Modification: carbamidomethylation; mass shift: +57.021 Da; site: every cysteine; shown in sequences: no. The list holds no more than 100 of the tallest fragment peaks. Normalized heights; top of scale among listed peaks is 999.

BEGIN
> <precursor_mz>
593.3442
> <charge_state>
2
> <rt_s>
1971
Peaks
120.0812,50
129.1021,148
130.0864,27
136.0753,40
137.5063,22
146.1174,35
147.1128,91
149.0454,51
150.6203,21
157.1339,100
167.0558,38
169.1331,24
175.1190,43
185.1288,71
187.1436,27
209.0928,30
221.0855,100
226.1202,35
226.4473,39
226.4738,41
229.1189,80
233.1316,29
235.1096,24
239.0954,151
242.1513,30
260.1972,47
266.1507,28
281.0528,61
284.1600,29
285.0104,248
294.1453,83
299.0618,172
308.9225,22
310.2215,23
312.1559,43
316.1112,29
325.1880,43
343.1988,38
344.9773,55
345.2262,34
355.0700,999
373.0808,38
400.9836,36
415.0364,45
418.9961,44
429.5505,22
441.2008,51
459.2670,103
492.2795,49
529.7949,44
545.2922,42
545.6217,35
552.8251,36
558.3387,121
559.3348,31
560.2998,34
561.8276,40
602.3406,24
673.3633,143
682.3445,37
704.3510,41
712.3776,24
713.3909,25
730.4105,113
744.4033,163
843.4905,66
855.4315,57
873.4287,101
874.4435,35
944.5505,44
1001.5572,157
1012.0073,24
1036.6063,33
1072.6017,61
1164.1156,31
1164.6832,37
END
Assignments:
mz,ion
147.11,y1 +K
260.20,y2 +L
730.41,y6
843.49,y7 +I
944.55,y8 +T
1001.56,y9 +G
1072.60,y10 +A
185.13,b2 +LA
242.15,b3 +G
343.20,b4 +T
129.10,y1-H2O
130.09,y1-NH3
713.39,y6-NH3
492.28,y9-H2O 2+
325.19,b4-H2O
157.13,a2
Match: LAGTIQNDILK (confidence 99%)
Mods: none | Calculated mass: 1184.6765 Da | Precursor mass error: -2.2 ppm | Bonds covered: 7 of 10 | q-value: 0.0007

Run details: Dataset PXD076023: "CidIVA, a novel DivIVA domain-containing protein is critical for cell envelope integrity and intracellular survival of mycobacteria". Sample details: organism: Mycobacterium smegmatis; material: cell lysate immunoprecipitate; treatment: anti-FLAG pull-down; time: 12 h growth. Peptides were generated by digestion with trypsin. Peptides were fragmented with HCD and the spectra were recorded on orbitrap.